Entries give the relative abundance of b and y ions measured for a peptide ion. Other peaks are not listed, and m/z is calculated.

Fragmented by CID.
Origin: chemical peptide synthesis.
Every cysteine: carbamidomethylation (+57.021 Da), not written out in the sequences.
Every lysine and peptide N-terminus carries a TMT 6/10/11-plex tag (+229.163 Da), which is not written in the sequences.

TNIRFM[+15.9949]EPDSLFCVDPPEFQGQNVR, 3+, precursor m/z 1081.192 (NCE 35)
1171.585 100 y_10
1035.995 87 b_15^2+
1004.465 27 y_17^2+
675.340 11 b_9^2+
586.296 7 y_10^2+
978.481 7 b_14^2+
643.810 5 y_11^2+
848.437 5 y_7
1286.612 5 y_11
928.947 4 b_13^2+
1892.896 3 y_16
569.300 2 b_7^2+
573.310 2 y_5
977.480 2 y_8
1137.592 2 b_7
1335.132 2 b_20^2+
1349.672 2 b_9
537.770 1 y_9^2+
775.398 1 b_11^2+
946.952 1 y_16^2+
1052.991 1 y_18^2+
1074.533 1 y_9
1385.681 1 y_12
1545.711 1 y_13

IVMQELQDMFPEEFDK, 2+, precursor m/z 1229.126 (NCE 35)
993.509 100 y_6
1186.634 57 b_8
830.464 38 b_5
1271.618 36 y_8
1464.743 32 b_10
1140.578 29 y_7
1071.607 25 b_7
1317.674 25 b_9
943.548 24 b_6
376.276 21 y_1
701.422 17 b_4
1386.645 17 y_9
442.323 14 b_2
767.414 14 y_4
573.363 13 b_3
638.371 12 y_3
1627.787 8 y_11
491.303 6 y_2
1514.703 6 y_10
1756.830 4 y_12
896.456 3 y_5
343.254 2 b_1
878.919 2 y_12^2+
1008.468 2 y_14^2+
1690.838 2 b_12
1819.881 1 b_13
1884.889 1 y_13

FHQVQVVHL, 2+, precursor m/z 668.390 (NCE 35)
602.843 100 b_8^2+
1067.620 84 b_7
484.779 44 b_6^2+
534.314 26 b_7^2+
968.552 26 b_6
435.245 24 b_5^2+
269.161 23 y_2
595.356 11 y_5
368.229 10 y_3
869.483 10 b_5
741.424 9 b_4
642.356 6 b_3
514.298 4 b_2
959.542 4 y_8
467.298 3 y_4
377.239 2 b_1
371.216 1 b_4^2+
480.275 1 y_8^2+
694.425 1 y_6
822.483 1 y_7